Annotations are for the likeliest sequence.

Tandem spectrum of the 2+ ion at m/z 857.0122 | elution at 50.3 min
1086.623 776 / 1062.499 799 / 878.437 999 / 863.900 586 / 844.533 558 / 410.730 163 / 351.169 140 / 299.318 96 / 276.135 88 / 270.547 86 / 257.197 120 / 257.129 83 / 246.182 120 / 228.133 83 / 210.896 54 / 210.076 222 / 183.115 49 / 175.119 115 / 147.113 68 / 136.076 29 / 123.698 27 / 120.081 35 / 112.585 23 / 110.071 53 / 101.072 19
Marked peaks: 147.113 (y1 +K) | 246.182 (y2 +V) | 1086.623 (y10) | 228.133 (b2 +IN)
Assignment: INKGTIEIVSDVVVVK - 90%
Mods: none
Chemical formula: C77H137N19O24
Calculated monoisotopic mass: 1712.0084 Da
Error: +0.9 ppm
Intensity explained: 19%
Backbone bonds with an ion: 4 of 15
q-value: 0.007
Measured neutral mass: 1712.010 Da
Residues the ladder does not order: I1-N2, K3-I6, E7-V14

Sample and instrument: This sample is of Chlamydomonas reinhardtii origin. The study examines how UV-B exposure changes the proteome of the green alga Chlamydomonas reinhardtii, with attention to photoprotection and light-harvesting complex proteins. Cells were exposed to UV-B or kept under a UV-B-blocking filter, both under dim white light, for 16 h, in three biological replicates each. The sample: material: cells, membrane-enriched pellet; treatment: UV-B; time: 16 h; medium: High Salt Medium. The digest was prepared with trypsin. Acquisition instrument: Q Exactive HF.